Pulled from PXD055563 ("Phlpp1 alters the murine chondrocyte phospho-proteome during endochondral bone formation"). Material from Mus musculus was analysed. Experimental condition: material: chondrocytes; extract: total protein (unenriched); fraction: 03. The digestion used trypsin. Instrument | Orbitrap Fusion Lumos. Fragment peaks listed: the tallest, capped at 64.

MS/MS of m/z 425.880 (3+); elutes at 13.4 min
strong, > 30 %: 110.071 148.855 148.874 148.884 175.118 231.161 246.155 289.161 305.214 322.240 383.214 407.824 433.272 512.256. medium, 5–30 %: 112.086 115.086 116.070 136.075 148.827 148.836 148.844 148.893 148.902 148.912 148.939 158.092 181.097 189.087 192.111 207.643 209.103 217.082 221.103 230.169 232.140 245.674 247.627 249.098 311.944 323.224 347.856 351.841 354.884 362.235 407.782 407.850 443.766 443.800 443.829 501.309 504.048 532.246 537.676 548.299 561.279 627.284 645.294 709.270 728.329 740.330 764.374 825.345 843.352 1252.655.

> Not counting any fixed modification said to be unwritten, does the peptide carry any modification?
Yes, the peptide has a TMTpro tag on the N-terminus and deamidation on N2.

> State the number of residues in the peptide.
8 residues in total.

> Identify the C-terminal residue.
It is arginine (R).

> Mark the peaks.
mz,ion
175.118,y1 +R
246.155,y2 +A
383.214,y3 +H
192.111,y3 2+
512.256,y4 +E
627.284,y5 +D
728.329,y6 +T
843.352,y7 +N[Deamidated]
433.272,b1 +[TMTpro]-Q
548.299,b2 +N[Deamidated]
764.374,b4 +TD
158.092,y1-NH3
247.627,y4-H2O 2+
825.345,y7-H2O
110.071,imm. H
112.086,imm. R-NH3
305.214,cleaved tag

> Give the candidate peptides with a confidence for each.
[TMTpro]-QN[Deamidated]TDEHAR
Confidence: 99%
Alternative assignments: none

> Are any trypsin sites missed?
Zero.

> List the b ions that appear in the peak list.
b1, b2 and b4.